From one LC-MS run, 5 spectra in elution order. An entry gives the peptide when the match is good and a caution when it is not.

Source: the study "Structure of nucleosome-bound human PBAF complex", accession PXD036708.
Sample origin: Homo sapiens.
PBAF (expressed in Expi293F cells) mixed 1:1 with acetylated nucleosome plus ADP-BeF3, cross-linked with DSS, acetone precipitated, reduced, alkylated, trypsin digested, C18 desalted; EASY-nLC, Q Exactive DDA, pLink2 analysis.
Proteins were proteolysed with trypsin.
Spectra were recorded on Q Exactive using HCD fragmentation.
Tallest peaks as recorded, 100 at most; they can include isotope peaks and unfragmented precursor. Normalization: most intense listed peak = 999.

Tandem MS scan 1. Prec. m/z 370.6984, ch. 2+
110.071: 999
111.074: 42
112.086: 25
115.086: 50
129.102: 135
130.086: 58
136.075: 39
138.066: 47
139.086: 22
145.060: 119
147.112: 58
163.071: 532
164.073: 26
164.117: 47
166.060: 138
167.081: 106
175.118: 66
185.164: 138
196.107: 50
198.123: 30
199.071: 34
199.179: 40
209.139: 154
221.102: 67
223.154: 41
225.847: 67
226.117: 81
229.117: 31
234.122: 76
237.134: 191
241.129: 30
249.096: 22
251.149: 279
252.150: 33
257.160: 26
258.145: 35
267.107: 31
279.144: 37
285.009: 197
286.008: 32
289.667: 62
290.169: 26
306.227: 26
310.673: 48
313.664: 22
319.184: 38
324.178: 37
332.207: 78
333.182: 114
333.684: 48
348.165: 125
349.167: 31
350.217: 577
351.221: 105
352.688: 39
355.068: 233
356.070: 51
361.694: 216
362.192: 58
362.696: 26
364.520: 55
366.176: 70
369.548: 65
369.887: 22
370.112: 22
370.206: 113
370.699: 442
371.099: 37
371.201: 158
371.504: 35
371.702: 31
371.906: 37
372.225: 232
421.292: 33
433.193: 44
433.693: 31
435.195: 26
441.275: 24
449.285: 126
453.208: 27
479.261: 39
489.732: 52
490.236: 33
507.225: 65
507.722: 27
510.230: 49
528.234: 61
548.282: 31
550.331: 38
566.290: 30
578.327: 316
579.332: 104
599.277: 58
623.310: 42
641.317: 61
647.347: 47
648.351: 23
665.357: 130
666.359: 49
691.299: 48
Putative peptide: VIHVESG
Estimated confidence: very strong
Other contenders: none found
Modifications: none; Source protein: SWI/SNF-related matrix-associated actin-dependent regulator of chromatin subfamily A member 4 (SMARCA4, P51532); Protein positions: 619-625; Observed mass: 739.382 Da
Fragment assignments: 110.071 is imm H, 111.074 is imm H+i, 145.060 is y(2)-18, 163.071 is y(2), 164.073 is y(2)+i, 185.164 is a(2), 209.139 is int. HV-28, 223.154 is int. IH-28, 229.117 is int. VE, 237.134 is int. HV, 251.149 is int. IH, 252.150 is int. IH+i, 289.667 is b(5)^2, 290.169 is b(5)^2+i, 324.178 is b(6)-18^2, 332.207 is b(3)-18, 333.182 is b(6)^2, 333.684 is b(6)^2+i, 348.165 is int. HVE-18, 349.167 is int. HVE-18+i, 350.217 is b(3), 351.221 is b(3)+i, 361.694 is p-18^2, 366.176 is int. HVE, 370.699 is p^2, 371.201 is p^2+i, 371.702 is p^2+2i, 421.292 is a(4), 449.285 is b(4), 453.208 is int. HVES, 479.261 is int. IHVE, 510.230 is y(5)-18, 528.234 is y(5), 550.331 is a(5), 578.327 is b(5), 579.332 is b(5)+i, 623.310 is y(6)-18, 641.317 is y(6), 647.347 is b(6)-18, 648.351 is b(6)-18+i, 665.357 is b(6), 666.359 is b(6)+i

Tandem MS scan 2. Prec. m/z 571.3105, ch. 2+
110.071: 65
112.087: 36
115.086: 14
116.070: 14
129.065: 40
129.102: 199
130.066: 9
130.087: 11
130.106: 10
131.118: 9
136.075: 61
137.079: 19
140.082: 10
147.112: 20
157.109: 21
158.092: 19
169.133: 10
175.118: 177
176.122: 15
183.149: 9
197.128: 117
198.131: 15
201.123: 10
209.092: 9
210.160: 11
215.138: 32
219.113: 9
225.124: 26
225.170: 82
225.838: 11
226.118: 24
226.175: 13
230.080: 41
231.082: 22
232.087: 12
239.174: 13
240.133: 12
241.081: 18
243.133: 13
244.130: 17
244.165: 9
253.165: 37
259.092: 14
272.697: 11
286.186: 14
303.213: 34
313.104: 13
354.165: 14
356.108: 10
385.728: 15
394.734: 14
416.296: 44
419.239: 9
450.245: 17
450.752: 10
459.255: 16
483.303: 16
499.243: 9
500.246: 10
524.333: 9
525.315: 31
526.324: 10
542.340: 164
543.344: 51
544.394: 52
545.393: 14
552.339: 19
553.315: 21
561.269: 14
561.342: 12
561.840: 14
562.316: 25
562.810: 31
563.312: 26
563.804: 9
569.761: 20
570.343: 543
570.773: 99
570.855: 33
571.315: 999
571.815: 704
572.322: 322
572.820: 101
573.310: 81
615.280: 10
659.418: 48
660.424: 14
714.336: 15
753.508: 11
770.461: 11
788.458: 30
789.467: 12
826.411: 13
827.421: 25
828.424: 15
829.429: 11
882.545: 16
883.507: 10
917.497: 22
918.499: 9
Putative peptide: [Glu->pyro-Glu]-EIEEDKLKR
Estimated confidence: moderate
Other contenders: none found
Observed mass: 1140.606 Da
Fragment assignments: 112.087 is imm R-17, 157.109 is y(1)-18, 158.092 is y(1)-17, 175.118 is y(1), 176.122 is y(1)+i, 197.128 is a(2), 198.131 is a(2)+i, 225.124 is b(2), 272.697 is y(4)^2, 286.186 is y(2)-17, 303.213 is y(2), 354.165 is b(3), 385.728 is y(6)-18^2, 394.734 is y(6)^2, 416.296 is y(3), 450.245 is y(7)-18^2, 459.255 is y(7)^2, 544.394 is y(4), 545.393 is y(4)+i, 571.315 is p^2, 571.815 is p^2+i, 659.418 is y(5), 660.424 is y(5)+i, 788.458 is y(6), 789.467 is y(6)+i, 917.497 is y(7), 918.499 is y(7)+i

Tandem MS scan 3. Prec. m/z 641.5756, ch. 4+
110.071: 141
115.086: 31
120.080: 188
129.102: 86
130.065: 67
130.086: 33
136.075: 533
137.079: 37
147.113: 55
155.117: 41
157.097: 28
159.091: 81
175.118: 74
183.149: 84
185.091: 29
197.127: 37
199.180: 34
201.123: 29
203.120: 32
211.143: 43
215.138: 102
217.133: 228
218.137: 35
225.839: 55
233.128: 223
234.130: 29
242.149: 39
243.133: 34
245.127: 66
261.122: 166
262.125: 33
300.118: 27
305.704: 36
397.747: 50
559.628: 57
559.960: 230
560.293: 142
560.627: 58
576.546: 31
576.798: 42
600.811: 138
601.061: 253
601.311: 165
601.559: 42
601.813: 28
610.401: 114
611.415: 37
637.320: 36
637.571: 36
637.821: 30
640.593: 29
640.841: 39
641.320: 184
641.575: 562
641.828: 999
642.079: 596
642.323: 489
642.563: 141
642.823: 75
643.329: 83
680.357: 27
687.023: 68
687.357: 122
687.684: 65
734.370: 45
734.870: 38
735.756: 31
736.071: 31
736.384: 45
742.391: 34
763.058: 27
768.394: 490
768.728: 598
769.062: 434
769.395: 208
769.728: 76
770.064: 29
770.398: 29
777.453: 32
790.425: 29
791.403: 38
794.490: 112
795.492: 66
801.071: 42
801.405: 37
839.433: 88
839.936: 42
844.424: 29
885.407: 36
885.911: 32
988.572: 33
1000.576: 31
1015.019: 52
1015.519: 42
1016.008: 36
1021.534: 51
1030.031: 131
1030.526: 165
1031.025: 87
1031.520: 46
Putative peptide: YPPFPSDYLALQLPEPSPLRPK, carrying a calcium ion in place of two protons (+37.947 Da) at an undetermined site
Estimated confidence: weak
Other contenders: none found
Observed mass: 2562.273 Da
Fragment assignments: 120.080 is imm F, 129.102 is y(1)-18, 130.086 is y(1)-17, 136.075 is imm Y, 137.079 is imm Y+i, 147.113 is y(1), 233.128 is a(2), 234.130 is a(2)+i, 261.122 is b(2), 262.125 is b(2)+i, 300.118 is int. PSD, 305.704 is y(5)^2, 397.747 is y(7)^2, 576.546 is y(20)^4, 576.798 is y(20)^4+i, 600.811 is y(21)^4, 601.061 is y(21)^4+i, 601.311 is y(21)^4+2i, 601.559 is y(21)^4+3i, 610.401 is y(5), 637.320 is p-17^4, 637.571 is p-17^4+i, 637.821 is p-17^4+2i, 641.575 is p^4, 641.828 is p^4+i, 642.079 is p^4+2i, 687.023 is y(18)^3, 687.357 is y(18)^3+i, 742.391 is y(13)^2, 768.394 is y(20)^3, 768.728 is y(20)^3+i, 769.062 is y(20)^3+2i, 769.395 is y(20)^3+3i, 777.453 is y(7)-17, 790.425 is y(14)-17^2, 794.490 is y(7), 795.492 is y(7)+i, 1030.031 is y(18)^2, 1030.526 is y(18)^2+i, 1031.025 is y(18)^2+2i, 1031.520 is y(18)^2+3i

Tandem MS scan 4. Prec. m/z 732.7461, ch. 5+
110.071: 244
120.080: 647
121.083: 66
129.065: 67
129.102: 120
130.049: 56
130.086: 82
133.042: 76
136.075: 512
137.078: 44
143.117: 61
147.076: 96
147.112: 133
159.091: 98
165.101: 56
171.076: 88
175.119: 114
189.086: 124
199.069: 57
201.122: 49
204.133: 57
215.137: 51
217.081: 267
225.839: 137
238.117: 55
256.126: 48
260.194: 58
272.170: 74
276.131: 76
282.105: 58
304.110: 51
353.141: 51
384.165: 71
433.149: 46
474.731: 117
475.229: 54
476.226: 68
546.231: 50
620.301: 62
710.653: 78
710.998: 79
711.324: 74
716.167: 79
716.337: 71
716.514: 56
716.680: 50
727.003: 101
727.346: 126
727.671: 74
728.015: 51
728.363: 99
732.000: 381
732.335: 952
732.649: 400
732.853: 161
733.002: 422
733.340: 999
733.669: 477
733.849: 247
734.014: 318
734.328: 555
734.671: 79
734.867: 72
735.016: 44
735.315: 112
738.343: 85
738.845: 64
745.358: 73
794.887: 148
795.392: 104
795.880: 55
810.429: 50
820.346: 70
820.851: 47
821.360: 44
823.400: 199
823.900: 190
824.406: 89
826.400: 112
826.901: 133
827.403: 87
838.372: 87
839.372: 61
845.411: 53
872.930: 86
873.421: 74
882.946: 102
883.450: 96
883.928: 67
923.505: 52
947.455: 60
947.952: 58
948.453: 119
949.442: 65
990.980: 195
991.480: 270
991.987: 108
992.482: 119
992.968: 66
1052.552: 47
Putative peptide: FQSSAVM[Oxidation]ALQEAC[Carbamidomethyl]EAYLVGLFEDTNLC[Carbamidomethyl]AIH[Carbamidomethyl]AK
Estimated confidence: weak
Other contenders: none found
Observed mass: 3658.694 Da
Fragment assignments: 110.071 is imm H, 120.080 is imm F, 121.083 is imm F+i, 129.102 is y(1)-18, 130.086 is y(1)-17, 133.042 is imm C(cam), 136.075 is imm Y, 137.078 is imm Y+i, 147.112 is y(1), 201.122 is y(2)-17, 276.131 is b(2), 620.301 is b(6), 738.343 is y(12)^2, 738.845 is y(12)^2+i, 794.887 is y(13)^2, 795.392 is y(13)^2+i, 820.346 is b(8)-18, 823.400 is y(14)^2, 823.900 is y(14)^2+i, 824.406 is y(14)^2+2i, 838.372 is b(8), 839.372 is b(8)+i, 872.930 is y(15)^2

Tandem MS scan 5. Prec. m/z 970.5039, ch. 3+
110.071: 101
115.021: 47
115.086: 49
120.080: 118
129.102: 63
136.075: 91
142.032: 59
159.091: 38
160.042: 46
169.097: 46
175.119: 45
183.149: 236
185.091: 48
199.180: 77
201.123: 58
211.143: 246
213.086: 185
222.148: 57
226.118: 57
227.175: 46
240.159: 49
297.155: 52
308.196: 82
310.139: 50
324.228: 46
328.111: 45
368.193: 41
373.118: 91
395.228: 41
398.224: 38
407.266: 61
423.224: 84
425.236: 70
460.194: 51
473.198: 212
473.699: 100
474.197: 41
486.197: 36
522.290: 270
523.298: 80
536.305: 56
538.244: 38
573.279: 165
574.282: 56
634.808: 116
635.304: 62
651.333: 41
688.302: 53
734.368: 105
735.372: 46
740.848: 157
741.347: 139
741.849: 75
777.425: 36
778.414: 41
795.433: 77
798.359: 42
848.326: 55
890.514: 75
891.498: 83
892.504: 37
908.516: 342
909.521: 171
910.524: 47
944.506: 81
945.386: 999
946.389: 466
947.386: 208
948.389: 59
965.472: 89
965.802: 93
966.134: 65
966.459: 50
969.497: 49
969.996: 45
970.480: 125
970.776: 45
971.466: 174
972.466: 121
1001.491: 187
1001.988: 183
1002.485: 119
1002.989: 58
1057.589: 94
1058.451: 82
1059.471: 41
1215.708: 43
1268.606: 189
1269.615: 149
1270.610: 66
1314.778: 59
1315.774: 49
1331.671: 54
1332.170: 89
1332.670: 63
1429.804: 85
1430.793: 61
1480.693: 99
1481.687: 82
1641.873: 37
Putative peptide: LIAGPAANSLPPIVDPDPLIPC[Carbamidomethyl]DLMD[Dehydrated]GR
Estimated confidence: strong
Other contenders: none found
Modifications: carbamidomethylation on C22 and dehydration on D26; Source protein: Histone acetyltransferase p300 (EP300, Q09472); Protein positions: 1600-1627; Observed mass: 2908.490 Da
Fragment assignments: 169.097 is int. PA, 175.119 is y(1), 183.149 is int. LP-28, 185.091 is int. DP-28, 199.180 is a(2), 201.123 is int. SL, 211.143 is int. LP, 213.086 is int. DP, 226.118 is int. AGP, 227.175 is b(2), 297.155 is int. AGPA, 308.196 is int. LPP, 310.139 is int. PDP, 324.228 is int. PLI, 328.111 is int. DPD, 373.118 is int. PC[Carbamidomethyl]D, 395.228 is int. SLPP, 407.266 is int. PPIV, 423.224 is int. PDPL, 425.236 is int. PIVD, 460.194 is y(4), 473.198 is y(8)^2, 473.699 is y(8)^2+i, 474.197 is y(8)^2+2i, 486.197 is int. IPC[Carbamidomethyl]D, 522.290 is int. PPIVD, 523.298 is int. PPIVD+i, 536.305 is int. PDPLI, 573.279 is y(5), 574.282 is y(5)+i, 634.808 is y(11)^2, 635.304 is y(11)^2+i, 688.302 is y(6), 740.848 is y(13)^2, 741.347 is y(13)^2+i, 741.849 is y(13)^2+2i, 777.425 is b(9)-18, 778.414 is b(9)-17, 795.433 is b(9), 798.359 is y(14)^2, 848.326 is y(7), 890.514 is b(10)-18, 891.498 is b(10)-17, 892.504 is b(10)-17+i, 908.516 is b(10), 909.521 is b(10)+i, 910.524 is b(10)+2i, 945.386 is y(8), 946.389 is y(8)+i, 947.386 is y(8)+2i, 948.389 is y(8)+3i, 1001.491 is y(18)^2, 1001.988 is y(18)^2+i, 1002.485 is y(18)^2+2i, 1002.989 is y(18)^2+3i, 1215.708 is b(13), 1268.606 is y(11), 1269.615 is y(11)+i, 1270.610 is y(11)+2i, 1314.778 is b(14), 1315.774 is b(14)+i, 1429.804 is b(15), 1480.693 is y(13), 1481.687 is y(13)+i, 1641.873 is b(17)